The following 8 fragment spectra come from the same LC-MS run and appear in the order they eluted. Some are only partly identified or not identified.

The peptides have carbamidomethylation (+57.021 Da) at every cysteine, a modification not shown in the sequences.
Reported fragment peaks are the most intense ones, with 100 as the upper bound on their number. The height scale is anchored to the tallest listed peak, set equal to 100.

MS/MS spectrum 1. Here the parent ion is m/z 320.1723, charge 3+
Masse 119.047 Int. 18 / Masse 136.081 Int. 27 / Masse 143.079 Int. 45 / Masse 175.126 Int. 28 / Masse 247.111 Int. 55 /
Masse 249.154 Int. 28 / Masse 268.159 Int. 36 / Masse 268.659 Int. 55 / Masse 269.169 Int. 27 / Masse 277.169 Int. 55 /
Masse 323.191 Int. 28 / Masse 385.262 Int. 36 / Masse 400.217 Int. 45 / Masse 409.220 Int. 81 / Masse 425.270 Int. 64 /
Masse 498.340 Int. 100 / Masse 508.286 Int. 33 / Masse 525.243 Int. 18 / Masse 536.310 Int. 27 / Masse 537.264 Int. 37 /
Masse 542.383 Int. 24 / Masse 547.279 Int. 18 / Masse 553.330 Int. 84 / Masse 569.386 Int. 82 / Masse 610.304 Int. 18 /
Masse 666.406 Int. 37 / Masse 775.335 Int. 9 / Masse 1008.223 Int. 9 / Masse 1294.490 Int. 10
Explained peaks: none
Best candidate: unknown

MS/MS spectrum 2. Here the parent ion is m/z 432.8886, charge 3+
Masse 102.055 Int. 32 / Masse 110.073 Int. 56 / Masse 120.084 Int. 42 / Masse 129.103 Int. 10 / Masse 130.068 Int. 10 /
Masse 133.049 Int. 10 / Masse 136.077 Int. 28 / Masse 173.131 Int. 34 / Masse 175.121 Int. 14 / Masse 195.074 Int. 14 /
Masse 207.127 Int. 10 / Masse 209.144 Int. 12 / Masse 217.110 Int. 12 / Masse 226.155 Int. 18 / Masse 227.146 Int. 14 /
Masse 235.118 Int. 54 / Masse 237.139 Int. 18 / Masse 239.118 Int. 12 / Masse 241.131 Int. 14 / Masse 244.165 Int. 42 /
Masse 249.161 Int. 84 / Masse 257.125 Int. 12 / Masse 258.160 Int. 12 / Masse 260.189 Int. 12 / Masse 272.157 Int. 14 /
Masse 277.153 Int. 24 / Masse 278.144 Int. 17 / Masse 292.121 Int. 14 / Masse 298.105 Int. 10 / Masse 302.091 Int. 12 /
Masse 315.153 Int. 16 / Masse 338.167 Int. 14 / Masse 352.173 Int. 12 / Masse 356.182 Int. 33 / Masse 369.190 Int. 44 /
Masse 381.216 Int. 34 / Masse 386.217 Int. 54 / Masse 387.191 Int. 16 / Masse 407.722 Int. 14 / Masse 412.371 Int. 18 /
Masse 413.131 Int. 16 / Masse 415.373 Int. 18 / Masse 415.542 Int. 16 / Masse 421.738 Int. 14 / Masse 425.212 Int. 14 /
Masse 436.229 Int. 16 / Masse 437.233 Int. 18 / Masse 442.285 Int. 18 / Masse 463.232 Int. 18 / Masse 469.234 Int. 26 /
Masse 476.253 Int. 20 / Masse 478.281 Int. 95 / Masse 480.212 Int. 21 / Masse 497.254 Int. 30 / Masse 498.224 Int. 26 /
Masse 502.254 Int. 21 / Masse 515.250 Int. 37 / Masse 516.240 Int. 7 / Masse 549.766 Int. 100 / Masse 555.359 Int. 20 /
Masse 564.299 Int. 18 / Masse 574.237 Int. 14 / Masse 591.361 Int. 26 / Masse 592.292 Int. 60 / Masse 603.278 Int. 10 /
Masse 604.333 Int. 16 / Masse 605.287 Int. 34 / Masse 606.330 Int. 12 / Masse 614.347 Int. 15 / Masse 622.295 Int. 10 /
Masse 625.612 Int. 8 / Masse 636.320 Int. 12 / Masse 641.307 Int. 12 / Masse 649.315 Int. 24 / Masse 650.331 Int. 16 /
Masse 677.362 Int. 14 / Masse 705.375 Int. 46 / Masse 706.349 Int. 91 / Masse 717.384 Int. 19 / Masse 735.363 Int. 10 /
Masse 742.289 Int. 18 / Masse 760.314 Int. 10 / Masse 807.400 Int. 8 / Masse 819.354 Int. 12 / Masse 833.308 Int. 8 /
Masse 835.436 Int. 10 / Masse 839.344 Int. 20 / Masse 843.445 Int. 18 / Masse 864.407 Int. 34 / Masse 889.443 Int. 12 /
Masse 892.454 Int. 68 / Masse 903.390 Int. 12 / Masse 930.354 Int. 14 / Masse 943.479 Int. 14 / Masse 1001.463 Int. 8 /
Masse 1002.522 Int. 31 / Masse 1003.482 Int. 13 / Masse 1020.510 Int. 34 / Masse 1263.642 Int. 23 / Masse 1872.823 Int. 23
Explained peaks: y4 = 478.281, a2 = 249.161, y8 = 892.454, y10 2+ = 592.292, immonium H = 110.073, y2 = 244.165, y9 = 1020.510, immonium E = 102.055, immonium Y = 136.077, y5 = 591.361, b2 = 277.153, y9-NH3 2+ = 502.254, y2-H2O = 226.155, int(DLPH) = 463.232, y9-NH3 = 1003.482, y7 = 835.436, y1-H2O = 129.103
Best candidate: IYQGEDLPHPK (prob. 0.95)
Theoretical neutral mass: 1295.6510 Da | Residues whose order the peaks leave open: E5-D6, P8-H9, P10-K11

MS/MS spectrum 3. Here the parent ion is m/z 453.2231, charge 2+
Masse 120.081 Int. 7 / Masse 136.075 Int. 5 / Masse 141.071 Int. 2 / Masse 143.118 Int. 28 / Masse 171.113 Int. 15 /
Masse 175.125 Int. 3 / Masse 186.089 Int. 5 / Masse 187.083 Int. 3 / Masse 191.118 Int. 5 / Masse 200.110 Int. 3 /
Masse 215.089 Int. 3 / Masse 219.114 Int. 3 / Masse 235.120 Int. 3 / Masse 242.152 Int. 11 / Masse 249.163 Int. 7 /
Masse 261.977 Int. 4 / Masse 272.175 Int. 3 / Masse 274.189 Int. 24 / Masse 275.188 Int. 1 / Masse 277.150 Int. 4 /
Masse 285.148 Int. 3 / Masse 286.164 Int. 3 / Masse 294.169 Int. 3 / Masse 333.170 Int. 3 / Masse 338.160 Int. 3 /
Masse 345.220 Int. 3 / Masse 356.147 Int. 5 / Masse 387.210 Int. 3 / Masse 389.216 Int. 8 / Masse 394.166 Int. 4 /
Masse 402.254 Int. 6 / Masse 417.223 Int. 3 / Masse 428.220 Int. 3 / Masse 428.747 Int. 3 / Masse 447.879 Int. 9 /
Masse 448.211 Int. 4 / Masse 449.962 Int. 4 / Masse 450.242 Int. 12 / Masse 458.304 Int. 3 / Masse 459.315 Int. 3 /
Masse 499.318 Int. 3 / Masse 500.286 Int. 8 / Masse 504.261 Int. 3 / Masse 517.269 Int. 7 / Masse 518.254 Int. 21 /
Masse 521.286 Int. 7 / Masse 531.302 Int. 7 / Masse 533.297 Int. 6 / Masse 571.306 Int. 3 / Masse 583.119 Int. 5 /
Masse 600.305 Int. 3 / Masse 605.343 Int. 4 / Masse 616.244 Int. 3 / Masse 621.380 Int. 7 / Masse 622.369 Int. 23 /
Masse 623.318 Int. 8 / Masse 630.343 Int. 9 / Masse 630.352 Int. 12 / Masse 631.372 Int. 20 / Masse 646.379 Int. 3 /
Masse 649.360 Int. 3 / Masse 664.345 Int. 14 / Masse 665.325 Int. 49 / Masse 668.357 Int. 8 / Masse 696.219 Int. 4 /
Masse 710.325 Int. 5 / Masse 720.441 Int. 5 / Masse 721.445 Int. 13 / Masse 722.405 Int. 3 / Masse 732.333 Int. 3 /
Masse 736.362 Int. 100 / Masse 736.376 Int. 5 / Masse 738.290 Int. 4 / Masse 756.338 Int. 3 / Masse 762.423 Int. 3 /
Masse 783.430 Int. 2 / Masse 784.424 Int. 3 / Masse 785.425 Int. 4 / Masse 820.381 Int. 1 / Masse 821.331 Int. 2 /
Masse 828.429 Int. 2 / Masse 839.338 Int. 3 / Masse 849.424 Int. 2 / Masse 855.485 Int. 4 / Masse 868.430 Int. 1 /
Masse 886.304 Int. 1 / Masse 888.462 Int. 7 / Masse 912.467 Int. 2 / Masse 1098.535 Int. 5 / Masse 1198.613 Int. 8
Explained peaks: none
Best candidate: no peptide assigned

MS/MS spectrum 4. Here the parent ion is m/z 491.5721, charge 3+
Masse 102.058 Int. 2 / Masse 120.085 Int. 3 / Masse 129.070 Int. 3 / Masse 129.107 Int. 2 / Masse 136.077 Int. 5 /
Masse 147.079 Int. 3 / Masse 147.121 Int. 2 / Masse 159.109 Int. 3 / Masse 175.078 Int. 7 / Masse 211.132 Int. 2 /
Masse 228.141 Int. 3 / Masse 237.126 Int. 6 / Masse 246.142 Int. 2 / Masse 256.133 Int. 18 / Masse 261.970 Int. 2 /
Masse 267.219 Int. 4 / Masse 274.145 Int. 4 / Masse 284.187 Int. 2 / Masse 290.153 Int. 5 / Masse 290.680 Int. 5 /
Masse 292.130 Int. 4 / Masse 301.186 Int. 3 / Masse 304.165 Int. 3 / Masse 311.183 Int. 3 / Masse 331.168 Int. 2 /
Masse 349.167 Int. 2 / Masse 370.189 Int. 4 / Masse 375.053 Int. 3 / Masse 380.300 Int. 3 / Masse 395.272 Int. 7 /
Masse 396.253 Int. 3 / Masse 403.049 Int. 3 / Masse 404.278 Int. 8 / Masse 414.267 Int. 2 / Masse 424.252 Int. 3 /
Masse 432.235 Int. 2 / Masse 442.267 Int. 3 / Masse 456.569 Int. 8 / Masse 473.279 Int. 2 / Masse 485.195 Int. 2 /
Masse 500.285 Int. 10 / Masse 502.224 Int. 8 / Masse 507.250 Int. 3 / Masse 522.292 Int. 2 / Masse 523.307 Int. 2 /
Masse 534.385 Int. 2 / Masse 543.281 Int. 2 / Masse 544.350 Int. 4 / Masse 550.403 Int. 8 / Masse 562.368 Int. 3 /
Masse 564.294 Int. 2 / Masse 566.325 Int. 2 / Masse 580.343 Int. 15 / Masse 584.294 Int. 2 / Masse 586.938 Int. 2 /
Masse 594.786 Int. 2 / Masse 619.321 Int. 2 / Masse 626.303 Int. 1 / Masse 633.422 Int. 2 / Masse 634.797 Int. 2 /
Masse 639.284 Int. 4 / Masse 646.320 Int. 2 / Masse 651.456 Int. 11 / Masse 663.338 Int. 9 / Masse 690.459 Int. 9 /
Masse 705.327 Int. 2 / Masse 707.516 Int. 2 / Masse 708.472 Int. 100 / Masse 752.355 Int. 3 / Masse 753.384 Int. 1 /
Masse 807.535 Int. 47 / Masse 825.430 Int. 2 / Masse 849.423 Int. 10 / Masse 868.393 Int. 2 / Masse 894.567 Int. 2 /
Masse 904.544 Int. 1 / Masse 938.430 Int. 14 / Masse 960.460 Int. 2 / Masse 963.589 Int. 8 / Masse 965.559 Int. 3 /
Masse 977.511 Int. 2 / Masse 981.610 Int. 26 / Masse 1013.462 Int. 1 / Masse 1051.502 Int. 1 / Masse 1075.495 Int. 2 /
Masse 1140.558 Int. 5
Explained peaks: none
Best candidate: no peptide assigned

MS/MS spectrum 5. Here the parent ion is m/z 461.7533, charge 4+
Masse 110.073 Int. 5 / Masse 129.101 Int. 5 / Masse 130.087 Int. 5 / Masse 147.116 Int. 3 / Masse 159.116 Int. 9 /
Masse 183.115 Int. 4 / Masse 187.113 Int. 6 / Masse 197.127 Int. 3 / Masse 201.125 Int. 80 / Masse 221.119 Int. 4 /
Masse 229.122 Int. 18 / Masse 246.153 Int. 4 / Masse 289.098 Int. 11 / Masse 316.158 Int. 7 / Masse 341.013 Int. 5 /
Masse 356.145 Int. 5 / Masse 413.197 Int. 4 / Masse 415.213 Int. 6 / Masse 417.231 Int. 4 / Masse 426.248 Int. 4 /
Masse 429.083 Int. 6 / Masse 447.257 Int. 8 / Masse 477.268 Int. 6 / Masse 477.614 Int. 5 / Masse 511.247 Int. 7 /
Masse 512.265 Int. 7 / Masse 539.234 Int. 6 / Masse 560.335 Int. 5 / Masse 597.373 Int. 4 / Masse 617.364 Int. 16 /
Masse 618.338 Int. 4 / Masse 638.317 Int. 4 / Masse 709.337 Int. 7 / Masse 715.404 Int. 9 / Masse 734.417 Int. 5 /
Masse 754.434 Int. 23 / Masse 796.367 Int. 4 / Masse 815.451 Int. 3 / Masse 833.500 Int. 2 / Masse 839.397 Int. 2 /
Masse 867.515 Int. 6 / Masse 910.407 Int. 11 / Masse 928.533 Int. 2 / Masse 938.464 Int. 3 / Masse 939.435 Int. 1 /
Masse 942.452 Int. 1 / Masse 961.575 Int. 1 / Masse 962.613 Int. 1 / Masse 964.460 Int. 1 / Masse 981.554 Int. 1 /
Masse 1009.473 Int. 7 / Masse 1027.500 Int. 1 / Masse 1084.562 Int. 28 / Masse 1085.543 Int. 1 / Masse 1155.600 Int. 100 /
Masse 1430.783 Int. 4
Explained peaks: y12 2+ = 715.404, b5 = 512.265, b4 = 415.213, y12 3+ = 477.268, y1-NH3 = 130.087, immonium H = 110.073, y1-H2O = 129.101, y6 = 734.417, y5 = 597.373, y1 = 147.116, y7 = 833.500, y8 = 961.575
Best candidate: SVEVPEELQVHSHLLK (prob. 0.85)
Theoretical neutral mass: 1842.9840 Da | Residues whose order the peaks leave open: S1-V4, E6-L8, S12-L15

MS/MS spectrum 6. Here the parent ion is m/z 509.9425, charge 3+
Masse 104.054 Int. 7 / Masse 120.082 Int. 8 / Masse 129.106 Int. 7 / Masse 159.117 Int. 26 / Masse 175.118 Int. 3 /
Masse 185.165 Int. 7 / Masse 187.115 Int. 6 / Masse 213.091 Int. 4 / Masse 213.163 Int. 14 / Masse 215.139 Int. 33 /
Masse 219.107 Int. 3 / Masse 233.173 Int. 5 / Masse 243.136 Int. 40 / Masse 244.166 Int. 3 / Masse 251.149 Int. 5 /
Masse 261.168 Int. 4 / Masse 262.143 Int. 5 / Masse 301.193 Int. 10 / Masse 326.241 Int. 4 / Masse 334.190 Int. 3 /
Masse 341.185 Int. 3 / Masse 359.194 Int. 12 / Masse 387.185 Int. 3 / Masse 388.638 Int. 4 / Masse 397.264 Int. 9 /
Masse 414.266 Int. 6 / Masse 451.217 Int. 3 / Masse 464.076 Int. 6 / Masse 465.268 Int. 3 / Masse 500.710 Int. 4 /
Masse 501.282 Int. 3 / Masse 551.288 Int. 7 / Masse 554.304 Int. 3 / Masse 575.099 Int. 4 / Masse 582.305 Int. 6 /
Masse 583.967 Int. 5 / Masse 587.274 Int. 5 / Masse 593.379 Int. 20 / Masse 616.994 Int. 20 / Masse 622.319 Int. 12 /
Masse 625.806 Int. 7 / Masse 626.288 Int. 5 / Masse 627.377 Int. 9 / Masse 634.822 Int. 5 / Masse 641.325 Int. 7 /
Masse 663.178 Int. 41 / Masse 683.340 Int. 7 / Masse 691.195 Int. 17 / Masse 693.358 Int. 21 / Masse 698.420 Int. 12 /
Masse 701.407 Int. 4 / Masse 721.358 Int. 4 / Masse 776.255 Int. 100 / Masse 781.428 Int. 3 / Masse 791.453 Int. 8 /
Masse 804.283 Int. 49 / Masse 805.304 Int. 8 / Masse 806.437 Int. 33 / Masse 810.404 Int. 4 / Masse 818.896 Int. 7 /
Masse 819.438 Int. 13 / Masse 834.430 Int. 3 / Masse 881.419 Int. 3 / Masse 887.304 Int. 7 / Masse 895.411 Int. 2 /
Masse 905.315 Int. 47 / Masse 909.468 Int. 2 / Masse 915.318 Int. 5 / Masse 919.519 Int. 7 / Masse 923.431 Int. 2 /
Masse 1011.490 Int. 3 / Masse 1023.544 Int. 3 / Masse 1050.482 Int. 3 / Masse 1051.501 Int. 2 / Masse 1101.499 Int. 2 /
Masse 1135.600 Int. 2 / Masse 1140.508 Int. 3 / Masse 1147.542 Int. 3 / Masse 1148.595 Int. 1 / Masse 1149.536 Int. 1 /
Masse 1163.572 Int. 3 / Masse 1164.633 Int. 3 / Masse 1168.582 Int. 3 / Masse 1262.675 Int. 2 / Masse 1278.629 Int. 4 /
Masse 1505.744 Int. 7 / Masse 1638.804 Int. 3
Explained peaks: none
Best candidate: no confident match

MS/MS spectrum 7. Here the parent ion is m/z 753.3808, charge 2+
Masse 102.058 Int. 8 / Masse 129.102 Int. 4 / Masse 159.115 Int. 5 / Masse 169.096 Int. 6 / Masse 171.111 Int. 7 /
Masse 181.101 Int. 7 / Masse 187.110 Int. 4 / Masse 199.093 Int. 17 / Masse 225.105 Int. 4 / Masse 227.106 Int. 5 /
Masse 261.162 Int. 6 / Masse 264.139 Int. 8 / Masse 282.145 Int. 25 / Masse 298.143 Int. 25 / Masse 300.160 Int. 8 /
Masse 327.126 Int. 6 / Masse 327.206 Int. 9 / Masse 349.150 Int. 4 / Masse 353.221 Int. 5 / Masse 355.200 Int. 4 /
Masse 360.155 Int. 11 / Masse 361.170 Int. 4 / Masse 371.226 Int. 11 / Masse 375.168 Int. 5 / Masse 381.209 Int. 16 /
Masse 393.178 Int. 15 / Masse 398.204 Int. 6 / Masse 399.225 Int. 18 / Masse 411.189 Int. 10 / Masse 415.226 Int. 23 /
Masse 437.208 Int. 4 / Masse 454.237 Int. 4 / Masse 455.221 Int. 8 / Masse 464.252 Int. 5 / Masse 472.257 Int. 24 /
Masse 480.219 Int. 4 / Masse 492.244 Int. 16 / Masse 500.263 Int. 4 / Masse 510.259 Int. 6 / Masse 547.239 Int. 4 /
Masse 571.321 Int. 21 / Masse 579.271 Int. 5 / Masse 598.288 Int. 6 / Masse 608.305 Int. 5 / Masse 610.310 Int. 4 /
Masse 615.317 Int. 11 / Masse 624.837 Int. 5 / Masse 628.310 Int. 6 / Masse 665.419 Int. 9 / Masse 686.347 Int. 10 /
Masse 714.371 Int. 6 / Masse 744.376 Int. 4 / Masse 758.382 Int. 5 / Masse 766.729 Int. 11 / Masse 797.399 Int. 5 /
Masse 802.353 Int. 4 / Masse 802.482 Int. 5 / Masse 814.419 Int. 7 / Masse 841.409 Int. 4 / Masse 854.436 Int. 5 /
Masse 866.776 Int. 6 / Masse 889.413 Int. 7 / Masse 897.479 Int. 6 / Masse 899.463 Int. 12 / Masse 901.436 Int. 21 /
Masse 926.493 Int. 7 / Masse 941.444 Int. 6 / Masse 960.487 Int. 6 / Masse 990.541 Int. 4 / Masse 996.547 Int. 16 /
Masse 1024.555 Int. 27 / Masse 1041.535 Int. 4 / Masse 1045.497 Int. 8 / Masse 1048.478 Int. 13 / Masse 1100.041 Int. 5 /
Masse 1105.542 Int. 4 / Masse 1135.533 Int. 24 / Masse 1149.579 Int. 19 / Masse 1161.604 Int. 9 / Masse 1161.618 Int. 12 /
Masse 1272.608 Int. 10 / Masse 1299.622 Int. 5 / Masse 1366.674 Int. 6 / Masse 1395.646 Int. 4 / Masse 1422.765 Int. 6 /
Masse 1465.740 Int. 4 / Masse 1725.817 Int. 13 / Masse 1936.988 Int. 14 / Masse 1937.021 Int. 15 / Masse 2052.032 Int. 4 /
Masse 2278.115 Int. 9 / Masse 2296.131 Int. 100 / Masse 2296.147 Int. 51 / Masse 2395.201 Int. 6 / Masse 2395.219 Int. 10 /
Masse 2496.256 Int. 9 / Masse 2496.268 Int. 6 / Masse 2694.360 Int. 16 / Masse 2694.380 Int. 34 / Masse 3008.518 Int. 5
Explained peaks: none
Best candidate: unknown

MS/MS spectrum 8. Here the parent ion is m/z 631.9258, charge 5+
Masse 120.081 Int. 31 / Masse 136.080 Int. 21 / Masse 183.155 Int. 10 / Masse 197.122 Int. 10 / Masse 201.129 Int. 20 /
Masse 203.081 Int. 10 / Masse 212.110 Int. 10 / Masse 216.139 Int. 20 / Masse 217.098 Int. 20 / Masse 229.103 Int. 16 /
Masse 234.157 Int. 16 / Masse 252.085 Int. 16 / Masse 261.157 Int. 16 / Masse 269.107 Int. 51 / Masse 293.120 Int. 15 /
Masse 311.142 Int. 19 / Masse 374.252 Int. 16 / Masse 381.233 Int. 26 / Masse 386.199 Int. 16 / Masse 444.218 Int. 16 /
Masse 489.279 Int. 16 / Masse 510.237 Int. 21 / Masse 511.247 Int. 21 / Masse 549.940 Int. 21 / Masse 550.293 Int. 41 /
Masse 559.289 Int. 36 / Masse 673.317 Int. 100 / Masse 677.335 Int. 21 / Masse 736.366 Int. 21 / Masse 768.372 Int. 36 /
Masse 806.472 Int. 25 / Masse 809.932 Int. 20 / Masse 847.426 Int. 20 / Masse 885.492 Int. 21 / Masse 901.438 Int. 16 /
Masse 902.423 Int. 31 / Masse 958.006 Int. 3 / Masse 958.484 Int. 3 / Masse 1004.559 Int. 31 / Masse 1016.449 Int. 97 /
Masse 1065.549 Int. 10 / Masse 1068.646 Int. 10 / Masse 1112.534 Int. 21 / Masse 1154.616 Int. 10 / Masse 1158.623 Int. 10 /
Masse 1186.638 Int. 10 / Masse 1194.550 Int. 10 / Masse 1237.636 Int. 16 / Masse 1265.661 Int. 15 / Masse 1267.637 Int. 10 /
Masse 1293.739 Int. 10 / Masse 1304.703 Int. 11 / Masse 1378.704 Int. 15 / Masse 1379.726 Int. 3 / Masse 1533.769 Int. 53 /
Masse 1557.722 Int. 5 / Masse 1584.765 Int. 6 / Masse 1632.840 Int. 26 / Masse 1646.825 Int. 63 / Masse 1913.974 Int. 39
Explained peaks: y5 = 673.317, y8 = 1016.449, b15 = 1646.825, b14 = 1533.769, b2 = 269.107, b18 = 1913.974, immonium F = 120.081, y9-NH3 = 1112.534, y7 = 901.438
Best candidate: MHAAYIRPGGVHQDLPLGLLDDIYEFSK (prob. 0.90)
Theoretical neutral mass: 3154.5910 Da | Residues whose order the peaks leave open: M1-H2, A3-D14, P16-G18, D22-I23, Y24-K28

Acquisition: The enzyme used for digestion was trypsin.